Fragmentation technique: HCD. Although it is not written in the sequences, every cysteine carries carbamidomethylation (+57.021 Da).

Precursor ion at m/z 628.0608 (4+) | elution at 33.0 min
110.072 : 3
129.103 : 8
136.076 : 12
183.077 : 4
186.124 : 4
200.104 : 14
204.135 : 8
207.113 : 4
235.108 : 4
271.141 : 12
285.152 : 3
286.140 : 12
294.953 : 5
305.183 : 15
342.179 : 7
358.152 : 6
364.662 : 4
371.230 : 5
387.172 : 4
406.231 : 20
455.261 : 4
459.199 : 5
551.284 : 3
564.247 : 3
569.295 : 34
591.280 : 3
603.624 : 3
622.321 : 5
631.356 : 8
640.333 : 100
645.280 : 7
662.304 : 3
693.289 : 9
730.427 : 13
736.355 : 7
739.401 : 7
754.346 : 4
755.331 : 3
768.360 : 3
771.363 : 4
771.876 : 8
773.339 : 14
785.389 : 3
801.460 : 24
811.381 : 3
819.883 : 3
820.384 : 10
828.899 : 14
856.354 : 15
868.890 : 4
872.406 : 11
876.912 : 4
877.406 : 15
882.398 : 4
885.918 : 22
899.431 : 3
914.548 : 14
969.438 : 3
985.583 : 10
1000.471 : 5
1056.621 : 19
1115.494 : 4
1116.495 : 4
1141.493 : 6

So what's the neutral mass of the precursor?
It is 2508.214 Da, since (m/z − 1.00728) × 4 gives that value.

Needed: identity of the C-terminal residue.
Lysine, symbol K.

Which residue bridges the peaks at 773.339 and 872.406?
The residue mass of valine (V) is 99.068, which matches the gap of 99.067.

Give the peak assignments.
[(110.072, "H immonium"), (129.103, "y1-H2O"), (136.076, "Y immonium"), (186.124, "y2-H2O"), (204.135, "y2"), (207.113, "AY-CO internal"), (235.108, "AY internal"), (285.152, "y5²⁺"), (305.183, "y3"), (358.152, "b3"), (387.172, "b6²⁺"), (406.231, "y4"), (459.199, "b4"), (551.284, "y5-H2O"), (569.295, "y5"), (622.321, "y17³⁺"), (640.333, "y6"), (645.280, "b5"), (736.355, "b12²⁺"), (739.401, "y7"), (755.331, "b6-H2O"), (771.876, "b13²⁺"), (773.339, "b6"), (819.883, "b14-H2O²⁺"), (820.384, "b14-NH3²⁺"), (828.899, "b14²⁺"), (872.406, "b7"), (876.912, "b15-H2O²⁺"), (877.406, "b15-NH3²⁺"), (885.918, "b15²⁺"), (1000.471, "b8"), (1115.494, "b9"), (1116.495, "b9 isotope")]

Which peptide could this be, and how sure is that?
YGHTWQVQDKIDANNVAYTTGK
Estimated probability: 99%
Lower-ranked matches: none close

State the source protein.
Gamma-butyrobetaine dioxygenase (BBOX1, O75936), residues 177 to 198.

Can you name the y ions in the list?
y2, y3, y4, y5, y6, y7 and y17.

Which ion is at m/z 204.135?
The peak at m/z 204.135 is the ion y2, which here means the last 2 residues (GK), charge 1+.

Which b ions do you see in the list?
b3, b4, b5, b6, b7, b8, b9, b12, b13, b14 and b15.